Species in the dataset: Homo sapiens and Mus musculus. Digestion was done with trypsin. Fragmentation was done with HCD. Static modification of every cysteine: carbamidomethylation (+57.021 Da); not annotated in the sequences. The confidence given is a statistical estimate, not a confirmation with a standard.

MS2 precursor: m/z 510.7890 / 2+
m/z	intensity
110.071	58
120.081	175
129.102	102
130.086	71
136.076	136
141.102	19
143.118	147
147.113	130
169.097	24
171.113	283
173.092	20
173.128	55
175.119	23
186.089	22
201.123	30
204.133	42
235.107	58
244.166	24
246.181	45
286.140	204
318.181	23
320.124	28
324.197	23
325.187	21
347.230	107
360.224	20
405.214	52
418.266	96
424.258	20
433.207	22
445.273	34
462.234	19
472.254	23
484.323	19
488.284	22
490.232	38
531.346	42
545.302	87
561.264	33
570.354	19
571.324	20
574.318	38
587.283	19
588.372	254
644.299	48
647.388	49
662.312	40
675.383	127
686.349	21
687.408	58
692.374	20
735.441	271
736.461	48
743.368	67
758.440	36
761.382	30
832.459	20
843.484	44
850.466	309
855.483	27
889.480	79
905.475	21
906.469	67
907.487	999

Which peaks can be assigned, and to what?
147.113 is y1, 246.181 is y2, 347.230 is y3, 418.266 is y4, 531.346 is y5, 588.372 is y6, 735.441 is y7, 850.466 is y8, 907.487 is y9, 171.113 is b2, 286.140 is b3, 433.207 is b4, 490.232 is b5, 129.102 is y1-H2O, 130.086 is y1-NH3, 832.459 is y8-H2O, 889.480 is y9-H2O, 143.118 is a2, 405.214 is a4, 462.234 is a5, 173.092 is internal AT, 173.128 is internal TV-CO, 201.123 is internal TV, 318.181 is internal FGL, 320.124 is internal GDF, 120.081 is Imm-F

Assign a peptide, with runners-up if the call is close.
{"IGDFGLATVK": 0.99}

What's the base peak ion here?
The peak at m/z 907.487 is assigned to y9, which represents the last 9 residues (GDFGLATVK), charge 1+.